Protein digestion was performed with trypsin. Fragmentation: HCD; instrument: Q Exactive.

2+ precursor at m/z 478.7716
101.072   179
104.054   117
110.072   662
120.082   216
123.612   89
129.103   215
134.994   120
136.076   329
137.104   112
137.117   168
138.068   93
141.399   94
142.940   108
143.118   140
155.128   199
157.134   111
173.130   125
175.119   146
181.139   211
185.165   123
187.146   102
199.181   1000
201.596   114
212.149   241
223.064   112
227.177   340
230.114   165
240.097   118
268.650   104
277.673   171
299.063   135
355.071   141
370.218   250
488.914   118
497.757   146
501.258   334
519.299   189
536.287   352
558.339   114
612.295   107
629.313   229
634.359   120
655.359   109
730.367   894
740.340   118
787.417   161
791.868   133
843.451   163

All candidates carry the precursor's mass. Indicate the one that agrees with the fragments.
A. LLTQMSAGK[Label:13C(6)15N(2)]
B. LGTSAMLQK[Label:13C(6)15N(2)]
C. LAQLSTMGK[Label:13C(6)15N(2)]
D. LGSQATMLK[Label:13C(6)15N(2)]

Answer: A (LLTQMSAGK[Label:13C(6)15N(2)]). Ion types: b and y; matched: 8 for A, 2 for B, 3 for C and 2 for D.

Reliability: confident
Assigned peaks:
y1 +K[Label:13C(6)15N(2)] 155.128
y2 +G 212.149
y4 +SA 370.218
y5 +M 501.258
y6 +Q 629.313
y7 +T 730.367
y8 +L 843.451
b2 +LL 227.177
y1-H2O 137.117
y6-NH3 612.295
a2 199.181
imm Q 101.072
imm M 104.054